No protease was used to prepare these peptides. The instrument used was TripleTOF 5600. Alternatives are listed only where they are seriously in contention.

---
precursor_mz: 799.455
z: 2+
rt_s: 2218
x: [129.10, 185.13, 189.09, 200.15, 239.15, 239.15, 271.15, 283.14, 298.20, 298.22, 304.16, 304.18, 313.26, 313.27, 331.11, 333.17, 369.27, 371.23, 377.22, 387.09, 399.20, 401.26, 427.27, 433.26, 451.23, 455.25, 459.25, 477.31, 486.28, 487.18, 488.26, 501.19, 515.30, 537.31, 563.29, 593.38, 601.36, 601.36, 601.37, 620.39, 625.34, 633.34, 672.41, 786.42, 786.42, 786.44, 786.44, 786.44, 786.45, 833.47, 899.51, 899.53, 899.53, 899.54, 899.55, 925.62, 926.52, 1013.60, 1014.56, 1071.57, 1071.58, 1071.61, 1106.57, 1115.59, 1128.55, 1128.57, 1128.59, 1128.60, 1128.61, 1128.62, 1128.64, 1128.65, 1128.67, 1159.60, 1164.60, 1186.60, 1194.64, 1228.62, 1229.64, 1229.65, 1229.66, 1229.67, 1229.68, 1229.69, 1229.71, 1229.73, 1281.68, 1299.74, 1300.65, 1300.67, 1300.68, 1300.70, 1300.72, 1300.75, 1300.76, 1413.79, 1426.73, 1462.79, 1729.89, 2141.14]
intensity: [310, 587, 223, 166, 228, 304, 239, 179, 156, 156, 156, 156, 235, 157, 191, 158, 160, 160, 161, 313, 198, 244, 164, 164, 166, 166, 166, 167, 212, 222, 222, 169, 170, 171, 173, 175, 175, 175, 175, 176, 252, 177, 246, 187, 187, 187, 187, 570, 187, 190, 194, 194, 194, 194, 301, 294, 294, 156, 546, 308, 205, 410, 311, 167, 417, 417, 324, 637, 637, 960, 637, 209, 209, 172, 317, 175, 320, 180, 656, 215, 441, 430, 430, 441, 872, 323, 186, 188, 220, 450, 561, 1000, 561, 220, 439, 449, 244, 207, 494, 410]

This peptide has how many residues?
16 residues.

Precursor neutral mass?
1596.895 Da, i.e. (m/z − 1.00728) × 2.

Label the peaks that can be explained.
m/z 601.37: y5+
m/z 672.41: y6+ +A
m/z 786.45: y7+ +N
m/z 899.53: y8+ +I
m/z 1014.56: y9+ +D
m/z 1071.58: y10+ +G
m/z 1128.60: y11+ +G
m/z 1229.65: y12+ +T
m/z 1300.68: y13+ +A
m/z 1413.79: y14+ +I
m/z 185.13: b2+ +AL
m/z 298.22: b3+ +I
m/z 926.52: b10+
m/z 1164.60: b13-NH3+

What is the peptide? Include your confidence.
{"ALIATGGDINAAIERL": 0.99}

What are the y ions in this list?
y5, y6, y7, y8, y9, y10, y11, y12, y13 and y14.